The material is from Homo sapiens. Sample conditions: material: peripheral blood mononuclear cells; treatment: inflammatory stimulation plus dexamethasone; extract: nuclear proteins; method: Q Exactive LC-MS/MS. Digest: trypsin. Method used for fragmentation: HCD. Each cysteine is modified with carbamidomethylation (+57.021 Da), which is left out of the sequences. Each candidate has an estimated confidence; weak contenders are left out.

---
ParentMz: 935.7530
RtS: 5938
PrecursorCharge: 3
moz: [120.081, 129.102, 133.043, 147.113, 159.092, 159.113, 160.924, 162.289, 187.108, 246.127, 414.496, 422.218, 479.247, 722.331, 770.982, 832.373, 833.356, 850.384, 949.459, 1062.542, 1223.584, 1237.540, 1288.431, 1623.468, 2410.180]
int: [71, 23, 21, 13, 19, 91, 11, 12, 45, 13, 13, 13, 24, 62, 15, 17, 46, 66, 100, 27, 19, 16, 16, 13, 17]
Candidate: SVFSTKEGQWDCSACLVQNEGSSTK (prob. 90%)
PTMs: only the fixed ones | Calculated mass: 2804.2382 Da | Mass error: -0.4 ppm | Bonds covered: 7 of 24 | Species: Homo sapiens
Ions assigned: 949.459: y9+, 159.113: a2+, 120.081: immonium F, 850.384: y8+, 722.331: y7+, 833.356: y8-NH3+, 187.108: b2+, 1062.542: y10+, 479.247: y5+, 129.102: y1-H2O+, 133.043: immonium C(cam), 159.092: y3-H2O++, 832.373: y8-H2O+, 147.113: y1+